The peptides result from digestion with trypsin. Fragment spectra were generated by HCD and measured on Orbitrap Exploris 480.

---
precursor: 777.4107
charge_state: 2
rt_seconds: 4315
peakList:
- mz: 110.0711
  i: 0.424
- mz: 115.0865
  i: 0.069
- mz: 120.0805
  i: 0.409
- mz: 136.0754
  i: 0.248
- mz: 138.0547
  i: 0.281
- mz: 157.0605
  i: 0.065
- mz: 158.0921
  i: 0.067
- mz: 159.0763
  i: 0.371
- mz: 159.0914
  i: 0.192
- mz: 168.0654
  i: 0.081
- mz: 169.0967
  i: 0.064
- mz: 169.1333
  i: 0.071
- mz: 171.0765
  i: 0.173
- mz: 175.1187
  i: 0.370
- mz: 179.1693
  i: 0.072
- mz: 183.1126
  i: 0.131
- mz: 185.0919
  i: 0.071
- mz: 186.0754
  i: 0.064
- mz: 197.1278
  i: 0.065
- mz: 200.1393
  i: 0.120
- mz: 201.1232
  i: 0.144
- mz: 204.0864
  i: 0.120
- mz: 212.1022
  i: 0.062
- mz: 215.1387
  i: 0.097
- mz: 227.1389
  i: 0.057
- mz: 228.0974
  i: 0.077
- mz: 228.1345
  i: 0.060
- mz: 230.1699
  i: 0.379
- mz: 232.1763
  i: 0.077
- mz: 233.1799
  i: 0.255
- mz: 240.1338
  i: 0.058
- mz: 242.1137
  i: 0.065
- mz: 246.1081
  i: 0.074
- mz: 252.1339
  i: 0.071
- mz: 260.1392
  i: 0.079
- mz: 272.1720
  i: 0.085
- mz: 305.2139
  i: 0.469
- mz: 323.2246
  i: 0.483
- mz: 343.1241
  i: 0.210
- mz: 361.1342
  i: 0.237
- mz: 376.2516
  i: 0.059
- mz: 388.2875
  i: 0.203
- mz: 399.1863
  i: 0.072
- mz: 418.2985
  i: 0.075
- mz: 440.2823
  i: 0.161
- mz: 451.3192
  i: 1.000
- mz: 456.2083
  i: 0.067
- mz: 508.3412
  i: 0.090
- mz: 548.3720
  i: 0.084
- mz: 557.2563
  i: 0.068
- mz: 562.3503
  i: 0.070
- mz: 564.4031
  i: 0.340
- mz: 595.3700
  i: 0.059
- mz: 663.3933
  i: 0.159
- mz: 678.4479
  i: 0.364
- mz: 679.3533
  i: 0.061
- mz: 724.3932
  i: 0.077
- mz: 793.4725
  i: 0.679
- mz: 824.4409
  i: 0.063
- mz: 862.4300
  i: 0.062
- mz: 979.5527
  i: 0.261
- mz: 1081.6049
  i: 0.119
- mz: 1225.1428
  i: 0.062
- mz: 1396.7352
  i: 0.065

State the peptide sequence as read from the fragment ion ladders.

With m/z 777.4107 and charge 2+, the precursor has a neutral mass of 1552.807 Da.

Beginning at water plus a proton (19.018), read the y ions from the C-terminus:
y1 451.3192: +432.3014 = K(+304.21)
y2 564.4031: +113.0839 = L/I
y3 678.4479: +114.0448 = N
y4 793.4725: +115.0246 = D
y5 979.5527: +186.0802 = W
From the end of the y ladder to the whole peptide (MH+): 574.26 = a gap (residues unknown)

Take a proton (1.007) as the start and read the b series from the N-terminus:
b2 159.0763: +158.0690 = a gap, perhaps A + S, or G + T
b3 246.1081: +87.0318 = S
b4 361.1342: +115.0261 = D

Between the cleavages of b 361.1342 and y 979.5527, by the precursor mass: 214.13 = a gap, perhaps L/I + T

The steps fix [158.0690]SD[214.13]WDNLK[TMTpro], where a mass stands for residues that they leave open. L = Leu or Ile.

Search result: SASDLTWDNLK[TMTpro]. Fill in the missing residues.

The gap of 158.0690 is SA, calculated 158.069.
The gap of 214.13 is LT, calculated 214.132.
Peptide mass: 1552.806 Da (calculated).

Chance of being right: 99%
Labelled peaks:
451.3192 → y1 +K[TMTpro]
564.4031 → y2 +L
678.4479 → y3 +N
793.4725 → y4 +D
979.5527 → y5 +W
159.0763 → b2 +SA
246.1081 → b3 +S
361.1342 → b4 +D
228.0974 → b3-18
343.1241 → b4-18
456.2083 → b5-18
557.2563 → b6-18
159.0914 → immonium W
305.2139 → tag ion